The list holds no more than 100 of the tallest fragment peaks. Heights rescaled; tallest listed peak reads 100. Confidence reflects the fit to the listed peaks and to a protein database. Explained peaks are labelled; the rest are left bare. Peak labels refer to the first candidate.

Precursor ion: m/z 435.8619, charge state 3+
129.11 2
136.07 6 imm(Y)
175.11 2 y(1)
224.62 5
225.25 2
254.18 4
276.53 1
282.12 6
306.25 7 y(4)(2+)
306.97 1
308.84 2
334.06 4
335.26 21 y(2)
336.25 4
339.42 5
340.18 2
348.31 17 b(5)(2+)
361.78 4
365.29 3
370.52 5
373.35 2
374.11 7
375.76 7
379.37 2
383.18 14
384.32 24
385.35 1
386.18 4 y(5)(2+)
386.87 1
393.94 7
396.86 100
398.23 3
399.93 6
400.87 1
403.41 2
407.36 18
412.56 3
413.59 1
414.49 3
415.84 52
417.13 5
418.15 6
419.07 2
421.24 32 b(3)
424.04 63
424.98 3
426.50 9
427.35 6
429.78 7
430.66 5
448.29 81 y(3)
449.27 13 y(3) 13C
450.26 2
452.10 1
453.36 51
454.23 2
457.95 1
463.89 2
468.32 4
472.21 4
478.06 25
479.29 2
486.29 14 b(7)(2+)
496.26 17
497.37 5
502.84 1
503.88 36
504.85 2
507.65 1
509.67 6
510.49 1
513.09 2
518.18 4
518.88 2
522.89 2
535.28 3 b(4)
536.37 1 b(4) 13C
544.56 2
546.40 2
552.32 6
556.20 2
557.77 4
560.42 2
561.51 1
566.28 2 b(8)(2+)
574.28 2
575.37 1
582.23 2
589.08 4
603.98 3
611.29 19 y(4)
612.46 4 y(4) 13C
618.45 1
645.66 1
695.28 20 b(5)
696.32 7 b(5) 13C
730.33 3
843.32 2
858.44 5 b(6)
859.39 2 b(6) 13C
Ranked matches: {"KYENC(+57.02)YLC(+57.02)R": "near certain"}
Modifications: carbamidomethylation on C5 and carbamidomethylation on C8; Elemental formula: C55H84N16O17S2; Precursor mass error: -0.2 ppm; Matched intensity: 30%; Backbone bonds with an ion: 6 of 8; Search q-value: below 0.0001; Observed mass: 1304.564 Da; Order not shown by the fragments: K1-E3

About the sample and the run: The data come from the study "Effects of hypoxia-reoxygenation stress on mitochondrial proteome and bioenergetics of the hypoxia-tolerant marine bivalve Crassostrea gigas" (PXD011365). Taxonomy: Magallana gigas. Conditions of this sample: material: gill mitochondria; extract: phosphoprotein-enriched mitochondrial proteins. Protease: trypsin. Fragments were measured at unit resolution, so match them within 0.5 m/z.